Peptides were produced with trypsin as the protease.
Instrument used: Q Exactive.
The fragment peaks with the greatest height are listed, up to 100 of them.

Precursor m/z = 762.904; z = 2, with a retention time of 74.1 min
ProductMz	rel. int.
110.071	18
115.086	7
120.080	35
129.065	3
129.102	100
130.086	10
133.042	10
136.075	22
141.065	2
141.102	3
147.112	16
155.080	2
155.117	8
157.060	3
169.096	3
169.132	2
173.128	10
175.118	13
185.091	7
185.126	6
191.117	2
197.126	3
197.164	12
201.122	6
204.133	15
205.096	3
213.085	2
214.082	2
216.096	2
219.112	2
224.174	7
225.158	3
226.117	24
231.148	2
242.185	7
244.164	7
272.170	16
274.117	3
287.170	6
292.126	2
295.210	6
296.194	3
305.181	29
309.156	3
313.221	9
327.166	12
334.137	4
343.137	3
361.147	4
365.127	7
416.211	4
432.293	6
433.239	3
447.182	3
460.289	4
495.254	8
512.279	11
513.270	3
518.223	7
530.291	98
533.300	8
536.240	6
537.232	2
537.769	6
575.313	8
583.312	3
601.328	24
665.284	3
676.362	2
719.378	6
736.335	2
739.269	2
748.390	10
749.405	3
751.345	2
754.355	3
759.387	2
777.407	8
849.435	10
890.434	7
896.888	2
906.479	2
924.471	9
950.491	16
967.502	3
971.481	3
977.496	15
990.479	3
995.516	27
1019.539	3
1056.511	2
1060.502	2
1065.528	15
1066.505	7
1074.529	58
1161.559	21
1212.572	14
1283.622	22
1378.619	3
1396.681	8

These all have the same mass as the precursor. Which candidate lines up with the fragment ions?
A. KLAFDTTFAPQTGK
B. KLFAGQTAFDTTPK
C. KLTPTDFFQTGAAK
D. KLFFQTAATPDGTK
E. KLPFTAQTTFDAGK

A

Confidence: 99%
Labelled peaks:
| m/z | ion |
|---|---|
| 120.080 | imm F |
| 129.102 | y1-H2O |
| 130.086 | y1-NH3 |
| 141.102 | AP-CO internal |
| 147.112 | y1 |
| 169.096 | AP internal |
| 185.126 | LA internal |
| 191.117 | AF-CO internal |
| 204.133 | y2 |
| 219.112 | AF internal |
| 224.174 | b2-H2O |
| 225.158 | b2-NH3 |
| 226.117 | PQ internal |
| 242.185 | b2 |
| 287.170 | y3-H2O |
| 295.210 | b3-H2O |
| 296.194 | b3-NH3 |
| 305.181 | y3 |
| 309.156 | PQT-H2O internal |
| 313.221 | b3 |
| 327.166 | PQT internal |
| 334.137 | AFD internal |
| 416.211 | y4-NH3 |
| 432.293 | a4 |
| 433.239 | y4 |
| 460.289 | b4 |
| 512.279 | y5-H2O |
| 513.270 | y5-NH3 |
| 530.291 | y5 |
| 575.313 | b5 |
| 583.312 | y6-H2O |
| 601.328 | y6 |
| 676.362 | b6 |
| 748.390 | y7 |
| 759.387 | b7-H2O |
| 777.407 | b7 |
| 849.435 | y8 |
| 906.479 | b8-H2O |
| 924.471 | b8 |
| 950.491 | y9 |
| 977.496 | b9-H2O |
| 995.516 | b9 |
| 1065.528 | y10 |
| 1212.572 | y11 |
| 1283.622 | y12 |
| 1396.681 | y13 |